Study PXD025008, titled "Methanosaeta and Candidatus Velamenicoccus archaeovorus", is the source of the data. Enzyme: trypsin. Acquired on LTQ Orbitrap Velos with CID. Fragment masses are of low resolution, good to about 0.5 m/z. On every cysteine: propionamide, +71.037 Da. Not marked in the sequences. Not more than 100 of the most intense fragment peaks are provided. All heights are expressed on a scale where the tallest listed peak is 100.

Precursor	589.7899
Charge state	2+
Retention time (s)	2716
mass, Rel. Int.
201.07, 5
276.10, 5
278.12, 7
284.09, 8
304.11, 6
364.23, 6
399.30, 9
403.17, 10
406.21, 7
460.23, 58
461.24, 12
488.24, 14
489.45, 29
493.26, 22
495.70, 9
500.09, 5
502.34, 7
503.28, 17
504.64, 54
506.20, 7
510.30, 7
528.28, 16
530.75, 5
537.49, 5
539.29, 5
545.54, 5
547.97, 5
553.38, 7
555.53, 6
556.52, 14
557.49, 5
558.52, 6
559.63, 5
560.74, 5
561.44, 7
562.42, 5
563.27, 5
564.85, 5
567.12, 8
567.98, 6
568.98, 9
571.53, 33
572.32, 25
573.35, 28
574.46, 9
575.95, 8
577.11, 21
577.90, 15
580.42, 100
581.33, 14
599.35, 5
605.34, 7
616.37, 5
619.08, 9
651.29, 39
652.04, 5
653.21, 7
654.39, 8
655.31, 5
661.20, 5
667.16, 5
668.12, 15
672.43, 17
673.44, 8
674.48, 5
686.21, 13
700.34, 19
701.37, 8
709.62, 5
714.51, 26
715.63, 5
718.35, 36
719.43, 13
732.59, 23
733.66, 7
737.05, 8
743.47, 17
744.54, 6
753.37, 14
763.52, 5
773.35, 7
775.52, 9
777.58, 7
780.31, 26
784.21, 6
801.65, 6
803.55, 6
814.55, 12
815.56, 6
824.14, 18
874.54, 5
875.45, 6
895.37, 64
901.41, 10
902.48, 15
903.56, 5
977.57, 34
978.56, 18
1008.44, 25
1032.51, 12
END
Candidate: GLLDEASSQMK (99%)
Modifications: none
Elemental formula: C48H83N13O19S
Share of listed intensity explained: 24%
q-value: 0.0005
Precursor neutral mass: 1177.565 Da
Residues the ladder does not order: G1-L2
Fragment ions: 278.12 y2 | 406.21 y3 | 493.26 y4 | 651.29 y6 | 780.31 y7 | 895.37 y8 | 1008.44 y9 | 504.64 y9²⁺ | 399.30 b4 | 528.28 b5 | 599.35 b6 | 686.21 b7 | 773.35 b8 | 901.41 b9 | 1032.51 b10 | 563.27 y5-NH3 | 510.30 b5-H2O